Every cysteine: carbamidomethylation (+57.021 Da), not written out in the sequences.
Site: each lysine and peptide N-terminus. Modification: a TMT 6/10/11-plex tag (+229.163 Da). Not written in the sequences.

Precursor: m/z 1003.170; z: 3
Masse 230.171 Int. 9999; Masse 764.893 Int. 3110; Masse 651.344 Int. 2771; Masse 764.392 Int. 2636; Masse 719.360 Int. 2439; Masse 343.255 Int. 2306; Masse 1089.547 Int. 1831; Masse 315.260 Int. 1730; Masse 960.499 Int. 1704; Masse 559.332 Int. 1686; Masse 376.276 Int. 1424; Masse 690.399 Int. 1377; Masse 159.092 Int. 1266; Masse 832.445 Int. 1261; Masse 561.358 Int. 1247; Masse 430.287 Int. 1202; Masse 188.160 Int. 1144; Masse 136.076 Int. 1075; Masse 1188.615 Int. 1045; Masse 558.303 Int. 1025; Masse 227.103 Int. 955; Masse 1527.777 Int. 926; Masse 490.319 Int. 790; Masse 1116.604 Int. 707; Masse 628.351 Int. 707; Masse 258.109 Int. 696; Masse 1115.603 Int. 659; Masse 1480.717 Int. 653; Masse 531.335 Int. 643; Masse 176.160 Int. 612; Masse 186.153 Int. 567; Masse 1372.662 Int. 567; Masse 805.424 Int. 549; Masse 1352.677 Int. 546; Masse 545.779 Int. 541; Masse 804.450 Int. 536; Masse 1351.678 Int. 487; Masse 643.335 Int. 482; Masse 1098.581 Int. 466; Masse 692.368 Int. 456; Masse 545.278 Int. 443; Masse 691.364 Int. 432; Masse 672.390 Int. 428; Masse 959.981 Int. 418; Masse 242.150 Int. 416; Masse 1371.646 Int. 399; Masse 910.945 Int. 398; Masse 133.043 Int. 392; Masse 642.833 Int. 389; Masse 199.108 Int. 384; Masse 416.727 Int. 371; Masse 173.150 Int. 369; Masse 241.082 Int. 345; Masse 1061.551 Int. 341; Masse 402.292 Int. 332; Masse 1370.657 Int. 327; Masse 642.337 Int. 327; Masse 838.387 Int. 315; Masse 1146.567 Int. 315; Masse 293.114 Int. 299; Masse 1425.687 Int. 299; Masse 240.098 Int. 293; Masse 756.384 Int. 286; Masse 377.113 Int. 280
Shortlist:
1. LSECLQEVYEPEWPGRDEANK, 0.99
Elemental formula: C126[13C]8H205N31[15N]2O43S | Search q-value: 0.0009 | Protein match: Myc box-dependent-interacting protein 1 (Bin1, O08539) | Residues whose order the peaks leave open: P11-E12, P14-R16
Annotation: 230.171 is intact tag, 764.893 is y11^2+i, 651.344 is y9^2, 764.392 is y11^2, 719.360 is b4, 343.255 is b1, 1089.547 is b7, 315.260 is a1, 960.499 is b6, 559.332 is b3, 376.276 is y1, 690.399 is y4, 159.092 is imm(W), 832.445 is b5, 561.358 is y3, 430.287 is b2, 136.076 is imm(Y), 1188.615 is b8, 558.303 is y8^2, 227.103 is internal EP, 1527.777 is y11, 490.319 is y2, 1116.604 is y8+i, 258.109 is internal QE, 1115.603 is y8, 1480.717 is b10, 531.335 is a3, 805.424 is y5, 1352.677 is b9+i, 804.450 is a5, 1351.678 is b9, 643.335 is y9-NH3^2+i, 1098.581 is y8-NH3, 691.364 is a4, 672.390 is y4-H2O, 959.981 is y14^2, 242.150 is internal LQ, 133.043 is imm(C(cam)), 642.833 is y9-NH3^2, 199.108 is internal EP-CO, 1061.551 is a7, 402.292 is a2, 642.337 is y9-H2O^2, 293.114 is internal YE, 240.098 is internal QE-H2O, 377.113 is internal SEC

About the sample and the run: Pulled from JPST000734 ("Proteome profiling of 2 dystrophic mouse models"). Sample: Mus musculus. Conditions of this sample: strain: C57BL/6 background; material: tibialis anterior muscle; health: mixed: healthy and Duchenne muscular dystrophy models; time: 80 weeks of age; multiplexed genotypes: wild type, mdx, mdx52 (3 mice each); fraction: IEF fraction 28. Proteins were proteolysed with trypsin. Spectra were recorded on Q Exactive using HCD fragmentation.